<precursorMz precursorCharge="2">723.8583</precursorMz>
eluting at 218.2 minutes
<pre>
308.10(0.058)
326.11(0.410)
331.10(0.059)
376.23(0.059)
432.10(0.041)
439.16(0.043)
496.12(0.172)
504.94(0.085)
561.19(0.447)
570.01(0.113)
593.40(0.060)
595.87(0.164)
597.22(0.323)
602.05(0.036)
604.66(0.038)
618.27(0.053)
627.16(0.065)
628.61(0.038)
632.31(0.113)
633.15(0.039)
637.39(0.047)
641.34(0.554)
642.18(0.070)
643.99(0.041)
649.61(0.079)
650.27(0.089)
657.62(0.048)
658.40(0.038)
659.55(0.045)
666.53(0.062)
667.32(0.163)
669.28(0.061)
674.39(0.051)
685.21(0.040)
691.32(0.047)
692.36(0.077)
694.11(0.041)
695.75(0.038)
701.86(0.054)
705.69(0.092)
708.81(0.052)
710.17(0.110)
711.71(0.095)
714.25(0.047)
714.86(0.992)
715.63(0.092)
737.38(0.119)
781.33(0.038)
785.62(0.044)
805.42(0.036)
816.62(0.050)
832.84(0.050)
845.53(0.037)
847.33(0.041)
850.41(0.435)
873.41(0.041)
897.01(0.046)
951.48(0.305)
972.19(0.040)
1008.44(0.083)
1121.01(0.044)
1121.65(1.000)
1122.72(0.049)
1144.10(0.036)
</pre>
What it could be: {"[TMT6plex]-ENTYLTGLC[Carbamidomethyl]F": "secure, 99%"}
Modified residues: a TMT 6/10/11-plex tag on the N-terminus and carbamidomethylation on C9 | Monoisotopic mass: 1445.7064 Da | Error: -3.0 ppm | Explained intensity: 53% | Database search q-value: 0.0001 | Measured neutral mass: 1445.702 Da | Peptide ends: one end was not made by the enzyme | Order taken from the database: E1-T3, C9-F10
Peak identities: 1121.65 (b8); 714.86 (precursor-H2O 2+); 850.41 (b5); 326.11 (y2); 597.22 (y5); 951.48 (b6); 496.12 (y4); 737.38 (b4); 710.17 (y6); 1008.44 (b7); 692.36 (y6-H2O); 331.10 (a1); 308.10 (y2-H2O); 1122.72 (b8 M+1); 439.16 (y3); 873.41 (y7)

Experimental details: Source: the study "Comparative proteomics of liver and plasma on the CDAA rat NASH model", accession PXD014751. Biological source: Rattus norvegicus. Experimental condition: strain: Han Wistar (RjHan:WI); time: 12 weeks on diet; diet: CDAA and CSAA animals mixed in one TMT plex. The digesting enzyme was trypsin. The peptide ions were fragmented by CID; the mass spectrometer was Orbitrap Fusion Lumos. Expect fragment mass errors of up to 0.5 m/z.